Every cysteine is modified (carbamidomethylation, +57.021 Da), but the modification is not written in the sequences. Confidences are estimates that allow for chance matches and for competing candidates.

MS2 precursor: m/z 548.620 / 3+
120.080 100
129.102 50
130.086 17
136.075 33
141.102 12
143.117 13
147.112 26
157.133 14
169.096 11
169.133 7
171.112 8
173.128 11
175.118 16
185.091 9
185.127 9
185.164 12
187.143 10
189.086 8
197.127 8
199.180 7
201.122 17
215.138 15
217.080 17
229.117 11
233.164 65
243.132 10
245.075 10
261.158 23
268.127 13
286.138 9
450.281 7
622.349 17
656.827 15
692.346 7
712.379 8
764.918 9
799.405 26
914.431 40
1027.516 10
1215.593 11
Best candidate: FIAPSTIN[Deamidated]SFDRFK
Estimated confidence: secure, 99%
Mods: deamidation on N8
Molecular formula: C77H114N18O22
Share of listed intensity explained: 76%
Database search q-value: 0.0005
Neutral mass: 1642.838 Da
Order not fixed by the main ion series: F1-I2, S5-T6, F10-D11, R12-F13
Peak identities:
120.080 100 imm. F
129.102 50 y1-H2O+
130.086 17 y1-NH3+
136.075 33 unknown
141.102 12 internal-AP-CO
143.117 13 unknown
147.112 26 y1+
157.133 14 internal-IA-CO
169.096 11 internal-AP
169.133 7 unknown
171.112 8 unknown
173.128 11 unknown
175.118 16 unknown
185.091 9 internal-PS
185.127 9 internal-IA
185.164 12 unknown
187.143 10 internal-TI-CO
189.086 8 internal-ST
197.127 8 internal-TI-H2O
199.180 7 unknown
201.122 17 internal-IN[Deamidated]-CO
215.138 15 internal-TI
217.080 17 unknown
229.117 11 internal-IN[Deamidated]
233.164 65 a2+
243.132 10 unknown
245.075 10 unknown
261.158 23 b2+
268.127 13 internal-PST-H2O
286.138 9 internal-PST
450.281 7 y3+
622.349 17 unknown
656.827 15 y11++
692.346 7 y12++
712.379 8 y5+
764.918 9 unknown
799.405 26 y6+
914.431 40 y7+
1027.516 10 y8+
1215.593 11 y10+

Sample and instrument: Protease used: trypsin. The instrument in this experiment was Q Exactive Plus; ions were fragmented by HCD.